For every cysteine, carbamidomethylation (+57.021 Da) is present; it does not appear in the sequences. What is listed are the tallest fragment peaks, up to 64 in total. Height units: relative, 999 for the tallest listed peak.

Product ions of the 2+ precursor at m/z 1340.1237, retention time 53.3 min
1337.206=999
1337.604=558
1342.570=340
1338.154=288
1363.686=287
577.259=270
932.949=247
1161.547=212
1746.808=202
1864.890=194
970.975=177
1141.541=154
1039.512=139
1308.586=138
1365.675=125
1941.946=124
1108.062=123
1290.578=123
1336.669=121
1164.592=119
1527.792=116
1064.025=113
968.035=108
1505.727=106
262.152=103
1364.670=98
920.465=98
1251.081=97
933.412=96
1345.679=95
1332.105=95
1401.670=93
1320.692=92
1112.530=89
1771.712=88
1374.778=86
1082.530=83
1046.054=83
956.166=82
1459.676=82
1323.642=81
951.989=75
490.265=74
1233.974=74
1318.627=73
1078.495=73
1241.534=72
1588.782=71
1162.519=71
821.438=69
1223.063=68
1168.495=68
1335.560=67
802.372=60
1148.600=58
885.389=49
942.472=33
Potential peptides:
- SDAALFTLEEGSSPVQNPSTAAEDSR (prob. 60%)
Fragment annotation: 262.152 -> y2, 577.259 -> y5, 933.412 -> y9, 1290.578 -> b13-H2O, 1308.586 -> b13, 1746.808 -> b17

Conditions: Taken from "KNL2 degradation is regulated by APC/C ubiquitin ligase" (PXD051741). Origin (species): Arabidopsis thaliana. Conditions of this sample: extract: IgG bead affinity purification, in-gel tryptic digest. Proteolytic enzyme: trypsin. Mass spectrometer used: maXis.